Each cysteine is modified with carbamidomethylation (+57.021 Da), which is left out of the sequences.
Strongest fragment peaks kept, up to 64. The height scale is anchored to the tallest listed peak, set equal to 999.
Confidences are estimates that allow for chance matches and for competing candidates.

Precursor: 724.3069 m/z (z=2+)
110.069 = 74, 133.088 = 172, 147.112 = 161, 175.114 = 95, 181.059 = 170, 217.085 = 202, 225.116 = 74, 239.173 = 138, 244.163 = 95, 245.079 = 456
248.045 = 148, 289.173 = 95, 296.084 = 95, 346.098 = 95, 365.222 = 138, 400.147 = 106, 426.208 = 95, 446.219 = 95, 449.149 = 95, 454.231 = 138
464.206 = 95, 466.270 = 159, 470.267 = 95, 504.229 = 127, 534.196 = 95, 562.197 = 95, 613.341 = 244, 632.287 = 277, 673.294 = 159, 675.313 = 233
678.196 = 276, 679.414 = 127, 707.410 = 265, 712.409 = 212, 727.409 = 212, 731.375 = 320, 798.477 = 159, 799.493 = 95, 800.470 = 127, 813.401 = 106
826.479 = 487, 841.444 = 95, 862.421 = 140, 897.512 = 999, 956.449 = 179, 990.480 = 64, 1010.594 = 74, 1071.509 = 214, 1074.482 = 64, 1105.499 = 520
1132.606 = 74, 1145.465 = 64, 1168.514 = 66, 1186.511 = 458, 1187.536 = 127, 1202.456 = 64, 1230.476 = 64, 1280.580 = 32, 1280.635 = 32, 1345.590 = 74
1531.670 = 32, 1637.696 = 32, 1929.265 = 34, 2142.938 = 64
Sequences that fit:
  NM[+15.9949]DDDEVFTFAK [99%]
Formula: C62H90N14O24S; Calculated mass: 1446.5973 Da; Explained intensity: 13%; Cleavages seen: 8 of 11; Precursor neutral mass: 1446.599 Da; Residues whose order the peaks leave open: N1-D3
Fragment annotation:
110.069 = 74 n/a, 133.088 = 172 n/a, 147.112 = 161 y1, 175.114 = 95 n/a, 181.059 = 170 n/a, 217.085 = 202 n/a, 225.116 = 74 n/a, 239.173 = 138 n/a, 244.163 = 95 n/a, 245.079 = 456 n/a
248.045 = 148 n/a, 289.173 = 95 n/a, 296.084 = 95 n/a, 346.098 = 95 n/a, 365.222 = 138 y3, 400.147 = 106 n/a, 426.208 = 95 n/a, 446.219 = 95 n/a, 449.149 = 95 n/a, 454.231 = 138 n/a
464.206 = 95 n/a, 466.270 = 159 y4, 470.267 = 95 n/a, 504.229 = 127 n/a, 534.196 = 95 n/a, 562.197 = 95 n/a, 613.341 = 244 y5, 632.287 = 277 n/a, 673.294 = 159 n/a, 675.313 = 233 n/a
678.196 = 276 n/a, 679.414 = 127 n/a, 707.410 = 265 n/a, 712.409 = 212 y6, 727.409 = 212 n/a, 731.375 = 320 n/a, 798.477 = 159 n/a, 799.493 = 95 n/a, 800.470 = 127 n/a, 813.401 = 106 n/a
826.479 = 487 n/a, 841.444 = 95 y7, 862.421 = 140 n/a, 897.512 = 999 n/a, 956.449 = 179 n/a, 990.480 = 64 n/a, 1010.594 = 74 n/a, 1071.509 = 214 y9, 1074.482 = 64 n/a, 1105.499 = 520 n/a
1132.606 = 74 n/a, 1145.465 = 64 n/a, 1168.514 = 66 y10-18, 1186.511 = 458 n/a, 1187.536 = 127 n/a, 1202.456 = 64 n/a, 1230.476 = 64 b10, 1280.580 = 32 n/a, 1280.635 = 32 n/a, 1345.590 = 74 n/a
1531.670 = 32 n/a, 1637.696 = 32 n/a, 1929.265 = 34 n/a, 2142.938 = 64 n/a

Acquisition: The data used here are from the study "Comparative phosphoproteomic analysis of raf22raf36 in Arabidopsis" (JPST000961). The origin of the sample is Arabidopsis thaliana. Cleavage enzyme: trypsin. The spectra were recorded on TripleTOF 5600.